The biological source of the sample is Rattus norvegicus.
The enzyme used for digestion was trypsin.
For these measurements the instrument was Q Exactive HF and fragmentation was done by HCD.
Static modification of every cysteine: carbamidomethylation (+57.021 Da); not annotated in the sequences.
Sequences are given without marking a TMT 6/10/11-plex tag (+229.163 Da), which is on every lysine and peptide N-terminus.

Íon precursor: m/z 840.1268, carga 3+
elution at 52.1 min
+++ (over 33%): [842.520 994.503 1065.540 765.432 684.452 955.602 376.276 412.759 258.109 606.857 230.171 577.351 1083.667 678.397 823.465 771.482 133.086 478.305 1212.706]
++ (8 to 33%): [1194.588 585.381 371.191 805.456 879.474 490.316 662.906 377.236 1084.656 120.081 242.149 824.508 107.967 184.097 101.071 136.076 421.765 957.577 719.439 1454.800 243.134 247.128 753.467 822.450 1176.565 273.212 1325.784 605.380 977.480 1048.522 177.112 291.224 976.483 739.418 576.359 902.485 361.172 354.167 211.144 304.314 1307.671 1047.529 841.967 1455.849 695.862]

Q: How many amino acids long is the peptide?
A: A total of 19 residues.

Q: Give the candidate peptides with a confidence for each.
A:
1) ELLVSALQELEANNSTSNK 90%

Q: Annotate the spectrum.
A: 376.276 (y1) | 490.316 (y2) | 577.351 (y3) | 678.397 (y4) | 765.432 (y5) | 879.474 (y6) | 585.381 (b3) | 684.452 (b4) | 771.482 (b5) | 842.520 (b6) | 955.602 (b7) | 1083.667 (b8) | 1212.706 (b9) | 1325.784 (b10) | 976.483 (y7-NH3) | 1047.529 (y8-NH3) | 1176.565 (y9-NH3) | 753.467 (b5-H2O) | 824.508 (b6-H2O) | 242.149 (LQ internal) | 243.134 (EL internal) | 258.109 (QE internal) | 371.191 (LQE internal) | 101.071 (immonium Q) | 230.171 (cleaved tag) | 977.480 (y7-NH3 M+1)